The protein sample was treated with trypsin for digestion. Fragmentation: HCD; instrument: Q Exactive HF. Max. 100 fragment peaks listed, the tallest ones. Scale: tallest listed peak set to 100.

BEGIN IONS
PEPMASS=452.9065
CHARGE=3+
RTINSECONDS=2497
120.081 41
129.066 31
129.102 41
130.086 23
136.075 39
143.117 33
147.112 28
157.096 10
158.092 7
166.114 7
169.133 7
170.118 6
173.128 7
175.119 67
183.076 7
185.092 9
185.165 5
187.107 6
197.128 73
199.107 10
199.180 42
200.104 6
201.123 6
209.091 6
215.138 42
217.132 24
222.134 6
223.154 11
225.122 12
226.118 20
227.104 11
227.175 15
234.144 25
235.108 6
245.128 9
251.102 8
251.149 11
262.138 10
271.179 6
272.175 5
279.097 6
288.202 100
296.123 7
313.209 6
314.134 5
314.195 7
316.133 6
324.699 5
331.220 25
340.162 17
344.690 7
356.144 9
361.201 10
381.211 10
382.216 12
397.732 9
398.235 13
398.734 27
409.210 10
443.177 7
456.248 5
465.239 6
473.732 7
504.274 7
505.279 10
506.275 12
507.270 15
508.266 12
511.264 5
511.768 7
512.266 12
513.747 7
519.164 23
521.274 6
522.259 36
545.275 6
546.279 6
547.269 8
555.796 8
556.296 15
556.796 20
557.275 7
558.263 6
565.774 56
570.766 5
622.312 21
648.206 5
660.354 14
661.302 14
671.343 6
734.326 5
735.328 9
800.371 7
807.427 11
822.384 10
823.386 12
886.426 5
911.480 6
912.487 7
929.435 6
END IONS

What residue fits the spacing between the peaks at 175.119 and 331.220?
The spacing of 156.101 matches arginine (R), whose residue mass is 156.101.

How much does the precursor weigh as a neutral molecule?
1355.698 Da, calculated as (m/z − 1.00728) × 3.

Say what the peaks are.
[(158.092, "y1-17"), (166.114, "y2^2"), (175.119, "y1"), (199.180, "a2"), (227.175, "b2"), (296.123, "internal-SPE-18"), (313.209, "y2-18"), (314.134, "internal-SPE"), (314.195, "y2-17"), (331.220, "y2"), (344.690, "y5^2"), (356.144, "internal-PEE"), (409.210, "y6^2"), (443.177, "internal-SPEE"), (473.732, "y7^2"), (513.747, "y8-17^2"), (522.259, "y8^2"), (557.275, "y4-18"), (558.263, "y4-17"), (565.774, "y9^2"), (622.312, "y10^2"), (671.343, "y5-17"), (929.435, "y7-17")]

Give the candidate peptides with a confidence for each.
ILSPEELEDRR, probability 0.99

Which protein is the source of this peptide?
Chromodomain-helicase-DNA-binding protein 1-like (Chd1l, Q9CXF7), residues 639 to 649.